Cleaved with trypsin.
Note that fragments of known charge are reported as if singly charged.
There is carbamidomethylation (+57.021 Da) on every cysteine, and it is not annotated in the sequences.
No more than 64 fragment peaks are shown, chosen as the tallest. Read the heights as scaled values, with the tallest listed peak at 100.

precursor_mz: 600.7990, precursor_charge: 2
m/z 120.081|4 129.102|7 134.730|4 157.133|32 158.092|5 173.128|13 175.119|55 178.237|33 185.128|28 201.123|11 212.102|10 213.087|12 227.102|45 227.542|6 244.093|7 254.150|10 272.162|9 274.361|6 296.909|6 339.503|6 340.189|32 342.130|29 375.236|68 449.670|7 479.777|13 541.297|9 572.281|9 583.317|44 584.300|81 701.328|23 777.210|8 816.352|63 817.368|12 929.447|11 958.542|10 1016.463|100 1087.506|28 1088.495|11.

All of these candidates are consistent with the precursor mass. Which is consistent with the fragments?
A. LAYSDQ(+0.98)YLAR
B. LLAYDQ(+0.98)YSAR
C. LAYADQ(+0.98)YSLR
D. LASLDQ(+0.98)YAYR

LASLDQ(+0.98)YAYR, listed as D.

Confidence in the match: secure
Assignments:
1016.463 → y8
816.352 → y6
175.119 → y1
157.133 → a2
185.128 → b2
1087.506 → y9
701.328 → y5
173.128 → internal SL-28
929.447 → y7
201.123 → internal SL
254.150 → b3-18
572.281 → y4
272.162 → b3
158.092 → y1-17